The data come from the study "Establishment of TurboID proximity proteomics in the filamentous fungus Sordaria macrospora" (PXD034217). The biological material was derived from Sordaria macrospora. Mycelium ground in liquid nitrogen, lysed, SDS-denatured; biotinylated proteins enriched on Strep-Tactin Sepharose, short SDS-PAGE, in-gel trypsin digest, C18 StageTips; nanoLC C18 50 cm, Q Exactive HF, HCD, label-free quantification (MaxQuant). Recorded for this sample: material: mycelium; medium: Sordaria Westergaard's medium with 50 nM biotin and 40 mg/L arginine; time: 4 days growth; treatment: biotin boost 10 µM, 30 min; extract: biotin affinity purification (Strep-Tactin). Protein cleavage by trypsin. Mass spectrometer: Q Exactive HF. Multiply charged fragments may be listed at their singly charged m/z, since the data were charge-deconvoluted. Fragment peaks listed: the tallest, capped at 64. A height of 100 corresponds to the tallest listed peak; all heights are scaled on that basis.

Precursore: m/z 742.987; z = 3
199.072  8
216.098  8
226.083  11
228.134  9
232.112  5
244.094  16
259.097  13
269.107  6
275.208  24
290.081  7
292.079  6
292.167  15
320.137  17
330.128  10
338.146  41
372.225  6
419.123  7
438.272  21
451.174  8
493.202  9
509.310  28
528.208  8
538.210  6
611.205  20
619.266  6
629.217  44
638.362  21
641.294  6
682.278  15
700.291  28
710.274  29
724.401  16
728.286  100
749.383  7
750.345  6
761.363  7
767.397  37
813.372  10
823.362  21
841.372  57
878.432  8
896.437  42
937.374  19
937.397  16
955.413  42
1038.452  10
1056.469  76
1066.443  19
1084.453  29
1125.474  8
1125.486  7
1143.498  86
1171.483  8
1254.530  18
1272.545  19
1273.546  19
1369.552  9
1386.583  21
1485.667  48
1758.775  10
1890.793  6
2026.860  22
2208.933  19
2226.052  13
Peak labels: 275.208 [y2], 438.272 [y3], 509.310 [y4], 767.397 [y6], 896.437 [y7], 1056.469 [y8], 1143.498 [y9], 1272.545 [y10], 1386.583 [y11], 750.345 [y12 2+], 1758.775 [y14], 2026.860 [y16], 338.146 [b3], 629.217 [b5], 728.286 [b6], 841.372 [b7], 955.413 [b8], 1084.453 [b9], 1171.483 [b10], 749.383 [y6-H2O], 878.432 [y7-H2O], 1038.452 [y8-H2O], 1125.486 [y9-H2O], 1254.530 [y10-H2O], 1369.552 [y11-NH3], 320.137 [b3-H2O], 451.174 [b4-H2O], 611.205 [b5-H2O], 710.274 [b6-H2O], 823.362 [b7-H2O], 937.397 [b8-H2O], 1066.443 [b9-H2O], 700.291 [a6], 813.372 [a7], 216.098 [int(NE-CO)], 226.083 [int(NE-H2O)], 228.134 [int(LN)], 244.094 [int(NE)], 269.107 [int(HM)], 290.081 [int(C(+57.02)E)], 292.079 [int(MC(+57.02))], 292.167 [int(YK)], 330.128 [int(EEA)], 419.123 [int(C(+57.02)EE)], 528.208 [int(HMC(+57.02)V)], 1273.546 [y10 iso1]
Top candidate: EAHMC(+57.02)VLNESC(+57.02)EEEAYKK - 99%
PTMs: carbamidomethylation on C5 and carbamidomethylation on C11; Formula: C91H143N25O34S3; Intensity explained: 82%; Bond coverage: 14 of 17; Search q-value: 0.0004